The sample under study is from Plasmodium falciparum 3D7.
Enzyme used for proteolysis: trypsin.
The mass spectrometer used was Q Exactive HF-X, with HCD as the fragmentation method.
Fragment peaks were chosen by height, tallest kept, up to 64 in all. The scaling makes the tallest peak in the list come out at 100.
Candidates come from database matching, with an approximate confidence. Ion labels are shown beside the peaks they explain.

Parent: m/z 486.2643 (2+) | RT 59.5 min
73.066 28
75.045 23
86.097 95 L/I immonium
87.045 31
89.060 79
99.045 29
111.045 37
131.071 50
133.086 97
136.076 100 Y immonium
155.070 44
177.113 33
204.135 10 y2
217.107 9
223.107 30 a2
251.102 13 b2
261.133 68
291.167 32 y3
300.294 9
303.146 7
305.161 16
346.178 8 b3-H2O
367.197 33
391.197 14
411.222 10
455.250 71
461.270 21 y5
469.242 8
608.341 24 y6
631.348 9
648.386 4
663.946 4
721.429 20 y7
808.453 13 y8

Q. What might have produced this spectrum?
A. YSLFGISGK (0.99)

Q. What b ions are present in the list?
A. b2.

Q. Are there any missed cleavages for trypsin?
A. No, none.

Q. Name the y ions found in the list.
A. y2, y3, y5, y6, y7 and y8.

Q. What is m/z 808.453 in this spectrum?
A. You are looking at y8 at m/z 808.453, which corresponds to the last 8 residues (SLFGISGK), charge 1+.